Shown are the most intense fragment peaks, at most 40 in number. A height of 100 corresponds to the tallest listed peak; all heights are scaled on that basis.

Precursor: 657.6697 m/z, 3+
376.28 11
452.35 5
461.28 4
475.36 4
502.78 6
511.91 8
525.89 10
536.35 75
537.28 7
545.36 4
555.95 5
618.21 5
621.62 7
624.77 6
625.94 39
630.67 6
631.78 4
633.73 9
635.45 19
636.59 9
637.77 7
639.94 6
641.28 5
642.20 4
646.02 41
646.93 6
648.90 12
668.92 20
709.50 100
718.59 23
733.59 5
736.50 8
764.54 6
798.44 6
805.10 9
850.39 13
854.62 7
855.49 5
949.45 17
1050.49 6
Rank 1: (+229.16)-ESTGN(+0.98)MVTGQTVC(+57.02)K(+229.16) 90%
Modified residues: a TMT 6/10/11-plex tag on the N-terminus, deamidation on N5, carbamidomethylation on C13 and a TMT 6/10/11-plex tag on K14 | Chemical formula: C75[13C]8H141N19[15N]2O29S2 | Calculated mass: 1969.9855 Da | Precursor mass error: +0.9 ppm | Explained intensity: 63% | Bond coverage: 7 of 13 | Source protein: Condensin complex subunit 1 (NCAPD2, Q15021) | Organism: Homo sapiens | Observed mass: 1969.987 Da
What each peak is: 376.28 = y1; 461.28 = y6(2+); 475.36 = b7(2+); 502.78 = y7-18(2+); 511.91 = y7(2+); 525.89 = b8(2+); 536.35 = y2; 537.28 = y2 isotope; 545.36 = b9-18(2+); 635.45 = y3; 636.59 = y3 isotope; 668.92 = b11(2+); 709.50 = b12-18(2+); 718.59 = b12(2+); 736.50 = y4; 850.39 = b6; 949.45 = b7; 1050.49 = b8

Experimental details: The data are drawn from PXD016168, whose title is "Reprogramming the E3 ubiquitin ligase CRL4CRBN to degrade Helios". Biological source: Homo sapiens. Recorded for this sample: run type: fraction series; strain: Jurkat; material: cells; health: T-cell acute lymphoblastic leukemia cell line; time: 4 hours; tmt channels: vehicle (DMSO) x3, ALV1 1 µM, ALV2 1 µM; fraction: 3. For digestion, trypsin was used. MS/MS on Orbitrap Fusion Lumos, fragmentation by CID. Expect fragment mass errors of up to 0.5 m/z.